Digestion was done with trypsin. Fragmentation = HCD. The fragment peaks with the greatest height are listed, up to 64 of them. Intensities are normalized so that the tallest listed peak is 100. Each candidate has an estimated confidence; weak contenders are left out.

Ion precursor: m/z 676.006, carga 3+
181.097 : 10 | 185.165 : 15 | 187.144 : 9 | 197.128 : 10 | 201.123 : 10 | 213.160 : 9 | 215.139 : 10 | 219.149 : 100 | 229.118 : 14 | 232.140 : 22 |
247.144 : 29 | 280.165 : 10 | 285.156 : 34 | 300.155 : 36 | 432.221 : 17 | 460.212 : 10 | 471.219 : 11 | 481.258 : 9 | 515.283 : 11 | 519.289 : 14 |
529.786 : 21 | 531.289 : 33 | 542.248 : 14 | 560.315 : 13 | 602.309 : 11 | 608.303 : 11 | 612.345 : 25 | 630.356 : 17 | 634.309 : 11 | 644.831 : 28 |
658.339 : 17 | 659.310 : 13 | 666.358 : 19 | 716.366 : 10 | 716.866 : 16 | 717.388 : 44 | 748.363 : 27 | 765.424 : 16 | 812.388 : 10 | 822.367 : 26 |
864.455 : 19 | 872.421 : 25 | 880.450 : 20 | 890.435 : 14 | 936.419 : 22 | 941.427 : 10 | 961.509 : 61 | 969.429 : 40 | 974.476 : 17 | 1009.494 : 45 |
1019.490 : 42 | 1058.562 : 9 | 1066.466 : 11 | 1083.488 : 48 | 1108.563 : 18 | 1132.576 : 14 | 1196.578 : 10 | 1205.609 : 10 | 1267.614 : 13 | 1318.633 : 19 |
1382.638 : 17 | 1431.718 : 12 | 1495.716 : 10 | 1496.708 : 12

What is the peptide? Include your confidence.
FVNGILDAIFNDM(ox)KAEGR - 0.99

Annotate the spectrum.
- 219.149: a2
- 1083.488: y9
- 1019.490: y9-64
- 300.155: internal-LDA
- 285.156: internal-NGI
- 531.289: b5
- 247.144: b2
- 748.363: y13^2
- 822.367: y7
- 872.421: y8-64
- 936.419: y8
- 232.140: y2
- 1318.633: y12-64
- 432.221: y4
- 1382.638: y12
- 716.866: y13-64^2 M+1
- 890.435: y16^2
- 542.248: y9^2
- 1132.576: y10-64
- 560.315: y5
- 1267.614: y11
- 1431.718: y13-64
- 1496.708: y13 M+1
- 1066.466: y9-17
- 602.309: y11-64^2
- 634.309: y11^2
- 716.366: y13-64^2
- 1196.578: y10
- 1495.716: y13
- 181.097: y3^2

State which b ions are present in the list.
b2 and b5.

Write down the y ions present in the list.
y2, y3, y4, y5, y7, y8, y9, y10, y11, y12, y13 and y16.